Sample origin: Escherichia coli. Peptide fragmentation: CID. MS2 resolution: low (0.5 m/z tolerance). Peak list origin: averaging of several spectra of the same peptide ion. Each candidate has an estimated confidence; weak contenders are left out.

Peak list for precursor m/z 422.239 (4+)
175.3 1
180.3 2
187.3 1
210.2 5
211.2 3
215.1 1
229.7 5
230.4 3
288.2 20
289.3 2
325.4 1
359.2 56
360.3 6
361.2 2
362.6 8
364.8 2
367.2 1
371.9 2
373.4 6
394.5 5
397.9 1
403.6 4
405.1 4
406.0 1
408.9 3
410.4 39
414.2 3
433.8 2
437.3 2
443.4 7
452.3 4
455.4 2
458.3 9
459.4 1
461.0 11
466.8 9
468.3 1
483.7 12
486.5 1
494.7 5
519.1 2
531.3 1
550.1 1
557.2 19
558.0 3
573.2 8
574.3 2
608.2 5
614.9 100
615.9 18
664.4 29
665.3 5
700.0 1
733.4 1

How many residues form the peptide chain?
14 residues.

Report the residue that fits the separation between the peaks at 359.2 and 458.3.
A gap of 99.1 fits valine (V), residue mass 99.1.

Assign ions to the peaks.
288.2 -> y2 +LR | 359.2 -> y3 +A | 180.3 -> y3^2 | 458.3 -> y4 +V | 229.7 -> y4^2 | 573.2 -> y5 +D | 483.7 -> b8^2 | 557.2 -> b9^2 +F | 614.9 -> b10^2 +D | 410.4 -> b10^3 | 664.4 -> b11^2 or y11-H2O^2 | 360.3 -> y3+i | 459.4 -> y4+i | 574.3 -> y5+i

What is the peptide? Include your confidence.
1. IKVRENEPFDVALR (confidence 99%)

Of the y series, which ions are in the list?
y2, y3, y4 and y5.

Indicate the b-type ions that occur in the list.
b8, b9 and b10.